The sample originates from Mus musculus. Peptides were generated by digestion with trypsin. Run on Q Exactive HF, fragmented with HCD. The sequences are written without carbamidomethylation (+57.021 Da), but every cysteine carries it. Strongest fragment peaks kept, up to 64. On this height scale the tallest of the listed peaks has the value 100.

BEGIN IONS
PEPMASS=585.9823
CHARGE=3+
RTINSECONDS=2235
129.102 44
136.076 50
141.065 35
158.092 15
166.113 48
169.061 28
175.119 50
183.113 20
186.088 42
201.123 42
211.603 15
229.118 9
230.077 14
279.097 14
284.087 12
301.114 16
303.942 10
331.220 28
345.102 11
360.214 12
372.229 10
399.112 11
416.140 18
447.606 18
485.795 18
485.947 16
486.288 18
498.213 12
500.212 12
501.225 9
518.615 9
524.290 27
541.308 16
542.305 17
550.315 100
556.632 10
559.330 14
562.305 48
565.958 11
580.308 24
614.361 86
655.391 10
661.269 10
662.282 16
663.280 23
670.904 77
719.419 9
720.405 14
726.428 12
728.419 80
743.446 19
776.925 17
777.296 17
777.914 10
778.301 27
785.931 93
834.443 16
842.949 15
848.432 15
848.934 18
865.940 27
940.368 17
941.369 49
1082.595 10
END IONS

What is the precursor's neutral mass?
1754.925 Da, from (m/z − 1.00728) × 3.

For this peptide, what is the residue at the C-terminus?
R = arginine.

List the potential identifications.
ANDDLKENIAIVERR (0.99)

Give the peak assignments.
175.119 [y(1)+], 331.220 [y(2)+], 166.113 [y(2)++], 559.330 [y(4)+], 743.446 [y(6)+], 372.229 [y(6)++], 485.795 [y(8)++], 550.315 [y(9)++], 614.361 [y(10)++], 670.904 [y(11)++], 728.419 [y(12)++], 485.947 [y(12)+++], 785.931 [y(13)++], 524.290 [y(13)+++], 842.949 [y(14)++], 562.305 [y(14)+++], 186.088 [b(2)+], 301.114 [b(3)+], 416.140 [b(4)+], 542.305 [y(4)-NH3+], 655.391 [y(5)-NH3+], 726.428 [y(6)-NH3+], 1082.595 [y(9)-NH3+], 541.308 [y(9)-H2O++], 776.925 [y(13)-H2O++], 834.443 [y(14)-NH3++], 169.061 [b(2)-NH3+], 284.087 [b(3)-NH3+], 399.112 [b(4)-NH3+], 158.092 [a(2)+], 580.308 [p-NH3+++], 201.123 [int DL-CO], 229.118 [int DL], 230.077 [int ND], 345.102 [int NDD]